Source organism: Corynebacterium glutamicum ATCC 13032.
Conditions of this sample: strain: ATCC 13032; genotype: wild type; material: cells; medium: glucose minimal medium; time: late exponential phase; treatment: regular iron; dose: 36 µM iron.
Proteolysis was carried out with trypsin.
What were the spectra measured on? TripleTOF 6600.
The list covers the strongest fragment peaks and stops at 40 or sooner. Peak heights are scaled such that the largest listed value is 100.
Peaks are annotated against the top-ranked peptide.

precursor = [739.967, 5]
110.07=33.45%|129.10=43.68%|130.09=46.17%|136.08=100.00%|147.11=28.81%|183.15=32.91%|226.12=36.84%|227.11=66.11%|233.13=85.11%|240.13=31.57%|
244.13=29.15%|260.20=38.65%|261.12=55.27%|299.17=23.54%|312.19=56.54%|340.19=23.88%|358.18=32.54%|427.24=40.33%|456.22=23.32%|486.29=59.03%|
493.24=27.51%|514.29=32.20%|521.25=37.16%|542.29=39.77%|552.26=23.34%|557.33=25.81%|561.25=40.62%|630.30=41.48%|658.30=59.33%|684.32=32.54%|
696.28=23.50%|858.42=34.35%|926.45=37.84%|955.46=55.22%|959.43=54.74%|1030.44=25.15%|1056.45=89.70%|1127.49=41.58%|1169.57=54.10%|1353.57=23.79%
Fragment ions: 147.11 y1 +K, 260.20 y2 +I, 486.29 y4 +PE, 557.33 y5 +A, 858.42 y8 +GED, 955.46 y9 +P, 630.30 y16 3+, 244.13 b2 +DK, 542.29 b5 +QGI, 427.24 b8 2+ +PIT, 130.09 y1-NH3, 226.12 b2-H2O, 227.11 b2-NH3, 514.29 a5, 233.13 internal PY-CO, 261.12 internal PY, 299.17 internal QGI, 340.19 internal PEI, 358.18 internal PPY, 658.30 internal PPYYH, 684.32 internal PITDEQ, 110.07 Imm-H, 136.08 Imm-Y
First choice: DKQGIPITDEQLEKDPYLPPYYHPGEDAPEIK - 90%
Mods: none | Elemental formula: C168H251N39O55 | Monoisotopic mass: 3694.8043 Da | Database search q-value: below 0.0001 | Protein match: Pyruvate dehydrogenase E1 component (aceE, Q8NNF6) | Protein positions: 446-477 | Organism: Corynebacterium glutamicum | Neutral mass: 3694.799 Da